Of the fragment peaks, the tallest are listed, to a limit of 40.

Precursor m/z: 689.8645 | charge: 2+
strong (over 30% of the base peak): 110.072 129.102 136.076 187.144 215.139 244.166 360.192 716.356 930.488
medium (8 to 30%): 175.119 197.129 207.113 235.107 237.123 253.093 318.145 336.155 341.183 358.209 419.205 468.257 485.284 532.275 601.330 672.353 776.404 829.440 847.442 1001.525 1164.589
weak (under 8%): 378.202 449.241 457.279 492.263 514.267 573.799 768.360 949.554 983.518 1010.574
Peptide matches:
- LTYATIDGSVNPK - 99%
Modified residues: none; Calculated mass: 1377.7140 Da; Precursor mass error: +0.3 ppm; Cleavages seen: 9 of 12; Protein: Transcription termination factor 2 (Ttf2, Q5NC05); Precursor neutral mass: 1377.714 Da
Fragment assignments: 244.166 = y2 | 358.209 = y3 | 457.279 = y4 | 601.330 = y6 | 716.356 = y7 | 829.440 = y8 | 930.488 = y9 | 1001.525 = y10 | 1164.589 = y11 | 215.139 = b2 | 378.202 = b3 | 449.241 = b4 | 129.102 = y1-H2O | 341.183 = y3-NH3 | 983.518 = y10-H2O | 492.263 = y10-H2O++ | 573.799 = y11-H2O++ | 197.129 = b2-H2O | 360.192 = b3-H2O | 532.275 = b5-H2O | 187.144 = a2 | 207.113 = internal-YA-CO | 235.107 = internal-YA | 318.145 = internal-TYA-H2O | 336.155 = internal-TYA | 136.076 = imm. Y

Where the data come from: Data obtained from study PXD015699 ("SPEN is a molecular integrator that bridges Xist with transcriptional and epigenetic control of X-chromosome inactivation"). Organism of origin: Mus musculus. The sample: material: nuclear extract; extract: GFP-trap immunoprecipitate. Digestion enzyme: trypsin. Mass spectrometer Q Exactive HF-X, fragmentation HCD.